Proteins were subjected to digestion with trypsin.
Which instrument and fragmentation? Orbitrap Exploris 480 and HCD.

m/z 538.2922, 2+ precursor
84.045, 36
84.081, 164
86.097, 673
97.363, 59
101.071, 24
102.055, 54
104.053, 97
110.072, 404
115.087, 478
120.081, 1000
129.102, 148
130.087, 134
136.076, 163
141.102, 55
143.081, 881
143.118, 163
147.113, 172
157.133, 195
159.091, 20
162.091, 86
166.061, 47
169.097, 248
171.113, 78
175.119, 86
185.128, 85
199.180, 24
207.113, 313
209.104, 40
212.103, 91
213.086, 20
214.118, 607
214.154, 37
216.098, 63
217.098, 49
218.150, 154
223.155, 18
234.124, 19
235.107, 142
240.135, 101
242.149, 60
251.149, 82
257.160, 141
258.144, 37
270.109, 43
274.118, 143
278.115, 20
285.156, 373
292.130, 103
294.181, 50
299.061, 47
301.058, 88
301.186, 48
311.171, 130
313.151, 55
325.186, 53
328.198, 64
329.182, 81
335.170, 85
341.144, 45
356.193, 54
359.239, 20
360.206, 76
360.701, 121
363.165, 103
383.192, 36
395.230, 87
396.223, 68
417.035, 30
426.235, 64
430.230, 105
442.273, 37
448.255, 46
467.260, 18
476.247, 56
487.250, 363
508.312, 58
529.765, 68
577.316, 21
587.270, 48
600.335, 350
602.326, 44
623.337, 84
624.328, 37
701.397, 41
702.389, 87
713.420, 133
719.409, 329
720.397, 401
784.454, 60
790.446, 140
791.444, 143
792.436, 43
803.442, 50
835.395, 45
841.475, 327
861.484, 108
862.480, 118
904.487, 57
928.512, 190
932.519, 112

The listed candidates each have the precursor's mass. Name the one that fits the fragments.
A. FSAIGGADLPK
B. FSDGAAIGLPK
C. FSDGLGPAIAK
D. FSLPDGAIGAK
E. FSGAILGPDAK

Selected: E, FSGAILGPDAK.

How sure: firm
Marked peaks: y1 at 147.11, y2 at 218.15, y4 at 430.23, y5 at 487.25, y6 at 600.34, y7 at 713.42, y8 at 784.45, y9 at 841.48, y10 at 928.51, b2 at 235.11, b3 at 292.13, b4 at 363.17, b5 at 476.25, y1-H2O at 129.10, y1-NH3 at 130.09, b2-H2O at 217.10, b3-H2O at 274.12, a2 at 207.11, a4 at 335.17, a5 at 448.26, int SGA at 216.10, int GAI at 242.15, int GPD at 270.11, int SGAI at 329.18, int GPDA at 341.14, int LGPD at 383.19, imm K-NH3 at 84.08, imm L/I at 86.10, imm F at 120.08